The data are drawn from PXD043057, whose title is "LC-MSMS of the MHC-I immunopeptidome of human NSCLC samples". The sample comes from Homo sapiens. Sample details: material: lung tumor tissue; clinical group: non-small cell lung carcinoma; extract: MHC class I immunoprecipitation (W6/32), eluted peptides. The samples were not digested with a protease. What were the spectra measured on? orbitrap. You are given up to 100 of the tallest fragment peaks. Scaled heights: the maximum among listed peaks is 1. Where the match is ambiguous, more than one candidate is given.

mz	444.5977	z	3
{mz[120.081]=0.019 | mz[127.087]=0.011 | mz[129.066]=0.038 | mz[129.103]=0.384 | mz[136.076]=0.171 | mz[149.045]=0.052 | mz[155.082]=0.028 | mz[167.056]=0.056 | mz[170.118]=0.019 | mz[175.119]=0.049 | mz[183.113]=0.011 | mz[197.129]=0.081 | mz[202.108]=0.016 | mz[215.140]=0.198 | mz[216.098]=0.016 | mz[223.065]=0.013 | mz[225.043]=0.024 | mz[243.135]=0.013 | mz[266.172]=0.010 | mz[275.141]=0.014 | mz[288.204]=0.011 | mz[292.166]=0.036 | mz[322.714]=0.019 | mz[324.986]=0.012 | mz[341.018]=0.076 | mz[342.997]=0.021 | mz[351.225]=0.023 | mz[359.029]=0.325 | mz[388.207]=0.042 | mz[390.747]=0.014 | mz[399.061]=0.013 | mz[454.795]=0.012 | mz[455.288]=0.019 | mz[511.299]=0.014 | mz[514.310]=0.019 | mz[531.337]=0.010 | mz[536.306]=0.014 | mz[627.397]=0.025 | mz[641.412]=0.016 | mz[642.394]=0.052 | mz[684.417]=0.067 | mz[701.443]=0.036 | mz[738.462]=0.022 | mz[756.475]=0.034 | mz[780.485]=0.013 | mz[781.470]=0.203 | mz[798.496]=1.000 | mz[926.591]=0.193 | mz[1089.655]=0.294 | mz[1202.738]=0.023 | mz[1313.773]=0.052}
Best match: EIYKPGLSRLR [very high]
Modifications: none
Formula: C60H102N18O16
Precursor mass error: -0.6 ppm
Backbone bonds with an ion: 9 of 10
From protein: Telomerase-binding protein EST1A (SMG6, Q86US8)
Residues: 50-60
Organism: Homo sapiens
Residues the ladder does not order: S8-R9
Marked peaks: 127.09 = int. PG-CO | 136.08 = Y immonium | 155.08 = int. PG | 175.12 = y1 | 215.14 = a2 | 243.14 = b2 | 266.17 = y4^2 | 288.20 = y2 | 292.17 = int. YK | 322.71 = y5^2 | 351.23 = y6^2 | 390.75 = y7-H2O^2 | 454.80 = y8-H2O^2 | 455.29 = y8-NH3^2 | 511.30 = int. PGLSR | 514.31 = y4-NH3 | 531.34 = y4 | 627.40 = y5-NH3 | 684.42 = y6-NH3 | 701.44 = y6 | 780.49 = y7-H2O | 781.47 = y7-NH3 | 798.50 = y7 | 926.59 = y8 | 1089.66 = y9 | 1202.74 = y10